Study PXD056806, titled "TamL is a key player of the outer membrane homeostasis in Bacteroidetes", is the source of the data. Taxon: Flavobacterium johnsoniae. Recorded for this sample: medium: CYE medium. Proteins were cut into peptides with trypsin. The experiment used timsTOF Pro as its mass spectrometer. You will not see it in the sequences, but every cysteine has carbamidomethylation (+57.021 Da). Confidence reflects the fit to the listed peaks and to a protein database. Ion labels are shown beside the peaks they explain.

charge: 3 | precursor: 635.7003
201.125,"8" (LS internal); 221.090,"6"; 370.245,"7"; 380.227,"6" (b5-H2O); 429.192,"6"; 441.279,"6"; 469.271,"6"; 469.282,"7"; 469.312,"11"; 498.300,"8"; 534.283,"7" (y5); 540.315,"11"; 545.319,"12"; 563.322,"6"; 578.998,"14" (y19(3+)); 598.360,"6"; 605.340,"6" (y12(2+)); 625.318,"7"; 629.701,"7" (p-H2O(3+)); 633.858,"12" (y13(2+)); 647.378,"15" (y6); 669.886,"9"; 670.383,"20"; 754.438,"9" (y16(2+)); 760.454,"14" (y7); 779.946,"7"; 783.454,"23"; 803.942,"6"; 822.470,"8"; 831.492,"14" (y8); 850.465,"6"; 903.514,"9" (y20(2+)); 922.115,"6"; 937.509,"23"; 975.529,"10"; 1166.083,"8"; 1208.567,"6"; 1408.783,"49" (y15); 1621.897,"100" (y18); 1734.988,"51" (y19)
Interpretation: VALGGVAAGIGAHAILSNVSK
Conf.: 99%
Other contenders: none found
Calculated mass: 1904.0843 Da
Precursor mass error: -2.8 ppm
Matched intensity: 58%
Protein match: Hydrogenase (NiFe) small subunit HydA (Fjoh_3906, A5FD04)
Position in protein: 334-354